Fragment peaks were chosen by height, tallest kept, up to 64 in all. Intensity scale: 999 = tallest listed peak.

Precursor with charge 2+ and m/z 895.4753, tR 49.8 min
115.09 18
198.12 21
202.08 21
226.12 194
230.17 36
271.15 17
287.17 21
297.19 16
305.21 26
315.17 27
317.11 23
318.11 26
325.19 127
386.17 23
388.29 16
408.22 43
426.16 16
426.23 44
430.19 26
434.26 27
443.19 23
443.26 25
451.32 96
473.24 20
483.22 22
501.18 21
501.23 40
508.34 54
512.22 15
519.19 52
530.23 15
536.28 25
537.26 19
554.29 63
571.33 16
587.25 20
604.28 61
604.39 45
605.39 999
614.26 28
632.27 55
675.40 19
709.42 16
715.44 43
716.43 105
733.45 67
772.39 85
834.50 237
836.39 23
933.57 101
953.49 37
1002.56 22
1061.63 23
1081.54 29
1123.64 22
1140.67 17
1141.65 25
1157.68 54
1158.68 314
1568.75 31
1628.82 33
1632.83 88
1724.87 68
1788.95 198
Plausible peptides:
* MADSGGLPQVTQPGK[TMTpro]	very high, 99%
PTMs: a TMTpro tag on K15
Chemical formula: C70[13C]7H129N19[15N]2O25S
Calculated mass: 1788.9365 Da
Error: -0.2 ppm
Matched intensity: 70%
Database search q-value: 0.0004
Organism: Rattus norvegicus
Measured neutral mass: 1788.936 Da
Order not fixed by the main ion series: M1-D3, S4-G6
Marked peaks: {"y3": 605.39, "y8": 1158.68, "y5": 834.50, "int. PQ": 226.12, "int. PQV": 325.19, "y4-NH3": 716.43, "y6": 933.57, "y1": 451.32, "y4": 733.45, "int. PQVTQ": 554.29, "a7": 604.28, "b7": 632.27, "y2": 508.34, "b6": 519.19, "int. PQVT": 426.23, "y4-H2O": 715.44, "b7-H2O": 614.26, "int. SGGL": 315.17, "intact tag": 305.21, "b3": 318.11, "y8-NH3": 1141.65, "int. DSGG": 317.11, "y7": 1061.63, "int. PQ-CO": 198.12, "int. SGG": 202.08, "b6-H2O": 501.18, "y8-H2O": 1140.67, "y8-NH3++": 571.33}

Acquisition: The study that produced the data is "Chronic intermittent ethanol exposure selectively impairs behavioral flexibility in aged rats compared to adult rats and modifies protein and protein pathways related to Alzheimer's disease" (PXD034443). This one is from Rattus norvegicus. Sample details: material: hippocampus; time: young adult (8 weeks old at start); tmt mix: ethanol gavage and water gavage rats; fraction: 18. Enzyme used for proteolysis: trypsin. What were the spectra measured on? Q Exactive HF.